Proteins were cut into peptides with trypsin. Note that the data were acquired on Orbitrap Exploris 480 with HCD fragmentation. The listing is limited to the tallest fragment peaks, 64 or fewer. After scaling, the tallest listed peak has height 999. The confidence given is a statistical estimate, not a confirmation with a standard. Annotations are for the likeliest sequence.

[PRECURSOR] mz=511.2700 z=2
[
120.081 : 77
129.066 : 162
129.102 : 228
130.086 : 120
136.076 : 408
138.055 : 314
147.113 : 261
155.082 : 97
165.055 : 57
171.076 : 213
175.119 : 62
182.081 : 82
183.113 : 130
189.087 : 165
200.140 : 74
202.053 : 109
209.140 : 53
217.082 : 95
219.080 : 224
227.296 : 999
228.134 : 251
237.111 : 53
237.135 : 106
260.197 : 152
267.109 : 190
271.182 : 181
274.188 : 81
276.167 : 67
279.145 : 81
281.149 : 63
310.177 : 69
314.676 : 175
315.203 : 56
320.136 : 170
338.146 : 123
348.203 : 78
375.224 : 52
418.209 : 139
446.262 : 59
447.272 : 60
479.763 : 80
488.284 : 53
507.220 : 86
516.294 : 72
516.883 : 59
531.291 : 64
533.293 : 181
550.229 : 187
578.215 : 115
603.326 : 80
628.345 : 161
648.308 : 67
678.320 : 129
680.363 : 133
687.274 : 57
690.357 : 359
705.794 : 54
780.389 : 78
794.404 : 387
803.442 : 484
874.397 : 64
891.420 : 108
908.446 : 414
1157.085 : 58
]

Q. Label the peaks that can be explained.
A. 147.113 = y1 +K, 260.197 = y2 +I, 375.224 = y3 +D, 446.262 = y4 +A, 533.293 = y5 +S, 680.363 = y6 +F, 794.404 = y7 +N, 908.446 = y8 +N, 228.134 = b2 +IN, 129.102 = y1-H2O, 130.086 = y1-NH3, 891.420 = y8-NH3, 200.140 = a2, 120.081 = F immonium

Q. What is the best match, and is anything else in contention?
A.
* INNFSADIK (99%)

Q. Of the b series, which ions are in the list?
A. b2.

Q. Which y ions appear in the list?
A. y1, y2, y3, y4, y5, y6, y7 and y8.